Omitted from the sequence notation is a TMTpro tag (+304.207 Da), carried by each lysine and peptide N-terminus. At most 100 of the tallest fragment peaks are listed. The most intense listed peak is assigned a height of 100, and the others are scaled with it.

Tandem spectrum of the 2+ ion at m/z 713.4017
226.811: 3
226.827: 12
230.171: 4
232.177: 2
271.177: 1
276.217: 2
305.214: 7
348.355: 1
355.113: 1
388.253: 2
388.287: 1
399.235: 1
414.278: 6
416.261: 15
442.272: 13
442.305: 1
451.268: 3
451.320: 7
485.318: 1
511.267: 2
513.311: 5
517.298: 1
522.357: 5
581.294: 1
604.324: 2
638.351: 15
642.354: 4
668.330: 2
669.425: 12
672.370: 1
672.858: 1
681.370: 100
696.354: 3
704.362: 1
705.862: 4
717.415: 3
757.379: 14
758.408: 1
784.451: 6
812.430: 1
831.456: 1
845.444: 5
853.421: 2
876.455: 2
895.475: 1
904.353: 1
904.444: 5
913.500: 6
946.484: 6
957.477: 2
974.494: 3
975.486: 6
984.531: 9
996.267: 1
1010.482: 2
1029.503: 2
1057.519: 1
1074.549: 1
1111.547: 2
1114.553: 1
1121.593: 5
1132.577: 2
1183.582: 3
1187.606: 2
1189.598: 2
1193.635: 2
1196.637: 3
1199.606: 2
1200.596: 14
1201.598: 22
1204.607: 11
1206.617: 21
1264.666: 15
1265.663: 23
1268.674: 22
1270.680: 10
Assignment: HAEDFAK (prob. 99%)
Modified residues: only the fixed ones
Bonds covered: 6 of 6
Protein: Uncharacterized protein (Bd2386, Q6MKK2)
Protein positions: 268-274
Residues the ladder does not order: none
Fragment matches:
ion	m/z
y1	451.320
y2	522.357
y3	669.425
y4	784.451
y5	913.500
y6	984.531
b1	442.272
b2	513.311
b3	642.354
b4	757.379
b5	904.444
b6	975.486
b6-H2O	957.477
a1	414.278
a2	485.318
a5	876.455
cleaved tag	305.214

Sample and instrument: The specimen is from Bdellovibrio bacteriovorus HD100. Sample details: strain: HD100 and K-12 MG1655; material: cell pellet; genotype: wild type; medium: Ca/HEPES buffer. Protease used: trypsin. MS/MS acquired on Orbitrap Fusion Lumos.